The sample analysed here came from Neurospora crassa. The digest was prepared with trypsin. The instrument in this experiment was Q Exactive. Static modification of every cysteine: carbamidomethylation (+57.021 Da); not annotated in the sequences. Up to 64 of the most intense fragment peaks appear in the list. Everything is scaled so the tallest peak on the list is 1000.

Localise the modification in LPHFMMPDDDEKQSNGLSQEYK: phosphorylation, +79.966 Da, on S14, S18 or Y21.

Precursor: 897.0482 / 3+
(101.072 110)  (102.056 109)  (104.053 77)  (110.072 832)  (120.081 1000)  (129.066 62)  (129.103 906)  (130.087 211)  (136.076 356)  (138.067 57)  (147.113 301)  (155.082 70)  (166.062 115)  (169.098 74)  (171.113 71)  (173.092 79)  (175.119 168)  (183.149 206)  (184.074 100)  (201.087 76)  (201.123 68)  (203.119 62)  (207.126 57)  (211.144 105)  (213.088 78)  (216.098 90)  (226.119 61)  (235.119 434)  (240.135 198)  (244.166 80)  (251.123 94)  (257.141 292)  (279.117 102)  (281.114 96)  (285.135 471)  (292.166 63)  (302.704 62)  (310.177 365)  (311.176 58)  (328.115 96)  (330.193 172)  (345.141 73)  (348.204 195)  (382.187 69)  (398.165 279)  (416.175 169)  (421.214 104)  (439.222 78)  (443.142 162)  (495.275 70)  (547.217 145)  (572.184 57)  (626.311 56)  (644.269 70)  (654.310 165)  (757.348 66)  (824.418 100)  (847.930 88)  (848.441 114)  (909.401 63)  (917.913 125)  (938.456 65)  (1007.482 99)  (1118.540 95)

The modification is on S14: LPHFMMPDDDEKQS[Phospho]NGLSQEYK. y5 at 654.310, y7 at 824.418 and y8 at 938.456 can be matched with the modification on S14, but not with it on S18. Placement on S14 fits y2 at 310.177, y5 at 654.310 and y7 at 824.418; placement on Y21 does not.

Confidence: 99%
Explained peaks: 147.113 (y1), 310.177 (y2), 439.222 (y3), 654.310 (y5), 824.418 (y7), 938.456 (y8), 211.144 (b2), 348.204 (b3), 495.275 (b4), 626.311 (b5), 757.348 (b6), 129.103 (y1-H2O), 130.087 (y1-NH3), 292.166 (y2-H2O), 421.214 (y3-H2O), 1007.482 (y9-H3PO4), 917.913 (y16-H3PO4²⁺), 330.193 (b3-H2O), 183.149 (a2), 171.113 (int GL), 201.123 (int LS), 207.126 (int PH-CO), 213.088 (int PD), 216.098 (int SQ), 235.119 (int PH), 251.123 (int FM-CO), 257.141 (int HF-CO), 279.117 (int FM), 285.135 (int HF), 328.115 (int PDD), 345.141 (int SQE), 382.187 (int PHF), 416.175 (int HFM), 443.142 (int PDDD), 547.217 (int HFMM), 572.184 (int PDDDE), 644.269 (int PHFMM), 101.072 (imm. Q), 102.056 (imm. E), 104.053 (imm. M), 110.072 (imm. H), 120.081 (imm. F), 136.076 (imm. Y)